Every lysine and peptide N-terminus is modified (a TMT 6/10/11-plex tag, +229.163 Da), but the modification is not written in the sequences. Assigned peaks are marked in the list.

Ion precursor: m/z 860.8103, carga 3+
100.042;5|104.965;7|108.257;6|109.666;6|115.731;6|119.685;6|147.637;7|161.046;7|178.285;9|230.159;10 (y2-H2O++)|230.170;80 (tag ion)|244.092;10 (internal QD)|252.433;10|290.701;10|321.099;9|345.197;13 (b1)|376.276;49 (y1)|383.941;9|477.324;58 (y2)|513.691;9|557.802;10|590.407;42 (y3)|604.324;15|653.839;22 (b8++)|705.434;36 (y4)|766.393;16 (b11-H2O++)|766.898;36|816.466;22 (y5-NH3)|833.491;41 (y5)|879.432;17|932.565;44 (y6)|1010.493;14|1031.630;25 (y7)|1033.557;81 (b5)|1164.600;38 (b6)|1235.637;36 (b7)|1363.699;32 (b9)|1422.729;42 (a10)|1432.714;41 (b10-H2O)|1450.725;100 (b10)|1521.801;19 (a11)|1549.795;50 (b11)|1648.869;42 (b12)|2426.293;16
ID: DSEKDMAAGSVVVQDITK
Conf.: high
PTMs: only the fixed ones | Mass error: +0.2 ppm | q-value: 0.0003 | Measured neutral mass: 2579.409 Da

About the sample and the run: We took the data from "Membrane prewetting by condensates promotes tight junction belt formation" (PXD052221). This one is from Canis lupus familiaris. Sample conditions: strain: MDCK-II. The proteins had been digested by trypsin. Spectra were acquired on Orbitrap Fusion Lumos.